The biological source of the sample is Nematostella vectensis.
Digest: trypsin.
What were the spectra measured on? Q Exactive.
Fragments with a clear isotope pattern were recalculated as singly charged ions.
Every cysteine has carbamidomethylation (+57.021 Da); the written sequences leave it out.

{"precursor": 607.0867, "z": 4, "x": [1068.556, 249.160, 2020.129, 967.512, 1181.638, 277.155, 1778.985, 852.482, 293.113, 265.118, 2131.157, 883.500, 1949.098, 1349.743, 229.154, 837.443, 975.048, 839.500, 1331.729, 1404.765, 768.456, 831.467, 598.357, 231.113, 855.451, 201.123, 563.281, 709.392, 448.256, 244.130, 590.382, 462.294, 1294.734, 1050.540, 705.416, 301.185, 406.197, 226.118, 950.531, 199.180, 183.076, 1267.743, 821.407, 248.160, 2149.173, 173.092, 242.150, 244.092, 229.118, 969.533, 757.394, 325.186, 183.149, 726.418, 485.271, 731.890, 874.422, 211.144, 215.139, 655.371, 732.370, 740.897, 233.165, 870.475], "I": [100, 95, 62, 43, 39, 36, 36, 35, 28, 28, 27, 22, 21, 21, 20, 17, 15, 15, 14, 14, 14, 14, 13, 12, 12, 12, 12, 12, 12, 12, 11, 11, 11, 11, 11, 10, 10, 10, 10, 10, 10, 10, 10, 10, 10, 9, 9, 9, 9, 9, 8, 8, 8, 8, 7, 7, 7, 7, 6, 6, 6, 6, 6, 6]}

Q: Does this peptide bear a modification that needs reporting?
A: No, nothing to report.

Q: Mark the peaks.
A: 248.160 y2 +TK | 462.294 y4 +TL | 590.382 y5 +K | 705.416 y6 +D | 852.482 y7 +F | 967.512 y8 +D | 1068.556 y9 +T | 1181.638 y10 +L | 1294.734 y11 +I | 1778.985 y15 | 1949.098 y17 +GI | 975.048 y17^2+ | 2020.129 y18 +A | 2149.173 y19 +E | 277.155 b2 +IY | 406.197 b3 +E | 1050.540 y9-18 | 1404.765 y12-18 | 2131.157 y19-18 | 249.160 a2 | 201.123 int. ID-28 | 215.139 int. LT | 229.118 int. ID | 242.150 int. IQ | 244.130 int. DK | 265.118 int. YE-28 | 293.113 int. YE | 485.271 int. DKIQ

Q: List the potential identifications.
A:
  IYEAGIDKIQILTDFDKTLTK (high, 99%)